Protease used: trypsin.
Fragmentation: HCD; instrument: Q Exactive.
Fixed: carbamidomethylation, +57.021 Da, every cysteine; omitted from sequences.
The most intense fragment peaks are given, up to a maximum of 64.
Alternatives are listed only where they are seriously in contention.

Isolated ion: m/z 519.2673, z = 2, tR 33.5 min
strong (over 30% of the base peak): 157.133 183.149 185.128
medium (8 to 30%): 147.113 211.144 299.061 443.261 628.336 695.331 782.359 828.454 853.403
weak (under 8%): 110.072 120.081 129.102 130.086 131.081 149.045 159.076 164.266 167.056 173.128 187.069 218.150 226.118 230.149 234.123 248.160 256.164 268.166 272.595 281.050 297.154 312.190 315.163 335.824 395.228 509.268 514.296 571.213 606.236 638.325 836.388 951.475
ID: ALASGENFTK 99%
Chemical formula: C45H72N12O16
Theoretical neutral mass: 1036.5189 Da
Precursor mass error: +1.1 ppm
Bond coverage: 7 of 9
Order not shown by the fragments: A1-L2, G5-E6
Fragment annotation: 157.133 is a2+; 185.128 is b2+; 853.403 is y8+; 782.359 is y7+; 147.113 is y1+; 695.331 is y6+; 509.268 is y4+; 129.102 is y1-H2O+; 395.228 is y3+; 248.160 is y2+; 159.076 is internal-AS; 256.164 is b3+; 130.086 is y1-NH3+; 230.149 is y2-H2O+; 836.388 is y8-NH3+; 120.081 is imm. F; 131.081 is internal-AS-CO; 187.069 is internal-GE